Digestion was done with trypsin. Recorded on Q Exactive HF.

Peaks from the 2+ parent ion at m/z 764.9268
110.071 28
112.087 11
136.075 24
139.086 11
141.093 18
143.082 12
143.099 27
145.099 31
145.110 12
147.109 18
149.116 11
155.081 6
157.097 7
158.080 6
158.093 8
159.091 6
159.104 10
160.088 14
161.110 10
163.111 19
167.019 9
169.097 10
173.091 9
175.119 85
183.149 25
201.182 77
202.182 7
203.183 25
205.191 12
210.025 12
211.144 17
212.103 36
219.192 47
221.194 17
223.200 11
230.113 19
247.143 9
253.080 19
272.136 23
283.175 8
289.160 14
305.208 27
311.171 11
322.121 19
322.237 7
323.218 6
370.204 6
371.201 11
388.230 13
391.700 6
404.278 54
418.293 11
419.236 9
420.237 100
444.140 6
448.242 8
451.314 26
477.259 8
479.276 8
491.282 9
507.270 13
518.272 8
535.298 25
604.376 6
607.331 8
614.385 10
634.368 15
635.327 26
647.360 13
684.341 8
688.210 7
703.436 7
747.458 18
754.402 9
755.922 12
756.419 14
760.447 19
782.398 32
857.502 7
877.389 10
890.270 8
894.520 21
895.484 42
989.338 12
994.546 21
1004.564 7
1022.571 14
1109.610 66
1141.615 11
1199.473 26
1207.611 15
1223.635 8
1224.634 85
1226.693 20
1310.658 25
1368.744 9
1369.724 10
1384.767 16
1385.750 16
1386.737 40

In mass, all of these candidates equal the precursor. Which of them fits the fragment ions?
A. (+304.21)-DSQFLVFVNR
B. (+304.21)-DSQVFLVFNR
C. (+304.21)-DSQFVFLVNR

Answer: A

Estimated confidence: 99%
Fragment assignments: 112.087 [imm R-NH3], 158.093 [y1-NH3], 175.119 [y1], 272.136 [y2-NH3], 289.160 [y2], 371.201 [y3-NH3], 388.230 [y3], 420.237 [b1], 479.276 [a2], 507.270 [b2], 518.272 [y4-NH3], 535.298 [y4], 607.331 [a3], 634.368 [y5], 635.327 [b3], 747.458 [y6], 754.402 [a4], 755.922 [prec-H2O++], 756.419 [prec-NH3++], 782.398 [b4], 894.520 [y7], 895.484 [b5], 994.546 [b6], 1022.571 [y8], 1109.610 [y9], 1141.615 [b7]